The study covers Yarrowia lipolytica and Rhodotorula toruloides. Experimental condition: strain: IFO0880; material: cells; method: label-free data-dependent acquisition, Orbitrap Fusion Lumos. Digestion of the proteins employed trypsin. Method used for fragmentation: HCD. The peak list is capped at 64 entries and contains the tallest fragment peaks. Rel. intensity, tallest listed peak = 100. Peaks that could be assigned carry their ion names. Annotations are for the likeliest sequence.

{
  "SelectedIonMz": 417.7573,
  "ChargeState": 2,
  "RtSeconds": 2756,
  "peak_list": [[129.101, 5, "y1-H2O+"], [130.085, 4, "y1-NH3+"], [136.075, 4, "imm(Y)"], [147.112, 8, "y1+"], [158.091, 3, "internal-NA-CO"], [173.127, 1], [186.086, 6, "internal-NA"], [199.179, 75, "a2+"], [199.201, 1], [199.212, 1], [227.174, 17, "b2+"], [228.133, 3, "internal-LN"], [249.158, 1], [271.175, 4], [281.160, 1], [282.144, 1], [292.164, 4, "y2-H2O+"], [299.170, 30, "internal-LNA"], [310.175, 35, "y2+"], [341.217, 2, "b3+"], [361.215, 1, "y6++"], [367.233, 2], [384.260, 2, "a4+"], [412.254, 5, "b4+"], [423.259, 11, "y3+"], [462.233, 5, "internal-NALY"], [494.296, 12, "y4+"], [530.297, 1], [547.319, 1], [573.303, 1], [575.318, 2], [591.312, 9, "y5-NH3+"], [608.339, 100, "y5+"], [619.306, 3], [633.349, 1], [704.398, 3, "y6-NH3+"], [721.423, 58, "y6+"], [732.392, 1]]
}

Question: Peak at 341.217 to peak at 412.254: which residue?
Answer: The two peaks differ by 71.037; this matches alanine (A), residue mass 71.037.

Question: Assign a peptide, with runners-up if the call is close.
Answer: LLNALYK (prob. 0.99)

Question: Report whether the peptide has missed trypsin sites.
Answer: No.

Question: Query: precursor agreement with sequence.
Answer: Expected m/z 417.7578; deviation -1.2 ppm.

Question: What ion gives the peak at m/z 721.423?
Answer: The ion y6+ accounts for m/z 721.423: the last 6 residues (LNALYK), charge 1+.

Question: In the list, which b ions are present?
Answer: b2, b3 and b4.